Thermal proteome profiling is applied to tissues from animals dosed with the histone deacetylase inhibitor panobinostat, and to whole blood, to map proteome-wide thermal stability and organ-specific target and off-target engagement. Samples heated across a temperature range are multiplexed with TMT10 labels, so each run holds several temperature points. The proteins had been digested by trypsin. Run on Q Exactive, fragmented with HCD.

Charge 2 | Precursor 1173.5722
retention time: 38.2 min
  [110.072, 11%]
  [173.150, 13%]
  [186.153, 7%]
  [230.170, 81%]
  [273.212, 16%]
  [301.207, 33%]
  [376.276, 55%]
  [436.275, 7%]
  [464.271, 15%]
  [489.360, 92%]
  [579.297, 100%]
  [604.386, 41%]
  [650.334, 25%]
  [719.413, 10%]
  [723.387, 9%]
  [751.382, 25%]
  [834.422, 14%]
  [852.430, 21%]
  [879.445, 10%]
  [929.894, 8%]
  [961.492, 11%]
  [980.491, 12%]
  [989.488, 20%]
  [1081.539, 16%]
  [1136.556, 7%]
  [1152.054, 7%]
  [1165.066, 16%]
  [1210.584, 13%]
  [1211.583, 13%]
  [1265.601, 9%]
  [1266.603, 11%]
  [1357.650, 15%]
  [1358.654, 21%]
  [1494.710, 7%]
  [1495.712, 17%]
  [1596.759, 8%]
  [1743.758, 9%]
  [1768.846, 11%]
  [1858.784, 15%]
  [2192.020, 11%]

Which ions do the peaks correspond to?
  376.276 y1
  489.360 y2
  604.386 y3
  719.413 y4
  879.445 y5
  980.491 y6
  1081.539 y7
  1210.584 y8
  1357.650 y9
  1494.710 y10
  301.207 b1
  464.271 b2
  579.297 b3
  650.334 b4
  751.382 b5
  852.430 b6
  989.488 b7
  1136.556 b8
  1265.601 b9
  834.422 b6-18
  273.212 a1
  436.275 a2
  723.387 a5
  961.492 a7
  1165.066 precursor-17^2
  110.072 imm. H
  230.170 intact tag
  1211.583 y8+i
  1266.603 b9+i
  1358.654 y9+i

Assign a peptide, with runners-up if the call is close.
(+229.16)-AYDATTHFETTC(+57.02)DDIK(+229.16)
ID confidence: secure